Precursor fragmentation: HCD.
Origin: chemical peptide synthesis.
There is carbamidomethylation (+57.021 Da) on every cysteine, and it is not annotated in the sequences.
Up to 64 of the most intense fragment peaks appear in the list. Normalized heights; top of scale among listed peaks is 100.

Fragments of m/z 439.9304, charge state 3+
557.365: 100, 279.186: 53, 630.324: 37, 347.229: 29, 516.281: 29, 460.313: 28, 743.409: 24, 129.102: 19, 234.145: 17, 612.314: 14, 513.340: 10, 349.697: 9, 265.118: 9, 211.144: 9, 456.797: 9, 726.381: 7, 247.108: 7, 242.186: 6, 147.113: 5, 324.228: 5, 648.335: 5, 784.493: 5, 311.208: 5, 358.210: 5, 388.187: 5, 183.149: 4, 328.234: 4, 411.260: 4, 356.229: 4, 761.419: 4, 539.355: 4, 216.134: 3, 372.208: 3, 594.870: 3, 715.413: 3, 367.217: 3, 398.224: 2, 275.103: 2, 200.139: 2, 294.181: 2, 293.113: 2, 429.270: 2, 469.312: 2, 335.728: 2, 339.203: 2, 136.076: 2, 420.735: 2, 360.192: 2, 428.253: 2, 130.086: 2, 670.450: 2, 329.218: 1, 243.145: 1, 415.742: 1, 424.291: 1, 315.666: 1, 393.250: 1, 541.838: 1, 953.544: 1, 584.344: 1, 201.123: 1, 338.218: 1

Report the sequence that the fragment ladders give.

With a charge of 3+, the precursor at m/z 439.9304 amounts to 1316.769 Da as a neutral molecule.

y ions, from the C-terminus, starting at water plus a proton (19.018):
y1 147.113: +128.095 = K
y2 234.145: +87.032 = S
y3 347.229: +113.084 = L/I
y4 460.313: +113.084 = L/I
y5 557.365: +97.052 = P
y6 670.450: +113.085 = L/I
y7 784.493: +114.043 = N
Last y ion to MH+: 533.28 = a gap of unknown composition

b-ion ladder, read starting at the N-terminus, from a single proton (1.007):
b2 293.113: +292.106 = possibly E + Y
b 648.335: +355.222 = a gap of unknown composition
b 761.419: +113.084 = L/I

Joining the ladders at b 293.113 and y 784.493: 241.18 = possibly K + L/I

Reading, N- to C-terminus: [292.106 Da][241.18 Da]NLPLLSK (unresolved stretches are given as masses). Mass does not tell L from I, so L stands for either.

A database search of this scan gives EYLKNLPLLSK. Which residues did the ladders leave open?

The gap of 292.106 is EY, calculated 292.106.
The gap of 241.18 is LK, calculated 241.179.
The whole peptide comes to 1316.770 Da, against 1316.769 measured.

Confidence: 99%
Peak labels: 147.113 y1, 234.145 y2, 347.229 y3, 460.313 y4, 557.365 y5, 279.186 y5^2+, 670.450 y6, 335.728 y6^2+, 784.493 y7, 456.797 y8^2+, 513.340 y9^2+, 594.870 y10^2+, 293.113 b2, 648.335 b5, 761.419 b6, 129.102 y1-H2O, 130.086 y1-NH3, 216.134 y2-H2O, 329.218 y3-H2O, 539.355 y5-H2O, 275.103 b2-H2O, 388.187 b3-H2O, 516.281 b4-H2O, 630.324 b5-H2O, 315.666 b5-H2O^2+, 743.409 b6-H2O, 372.208 b6-H2O^2+, 420.735 b7-H2O^2+, 953.544 b8-H2O, 265.118 a2, 183.149 LP-CO internal, 201.123 LS internal, 211.144 LP internal, 242.186 LK internal, 243.145 KN internal, 324.228 LPL internal, 356.229 LKN internal, 411.260 PLLS internal, 469.312 LKNL internal, 136.076 imm. Y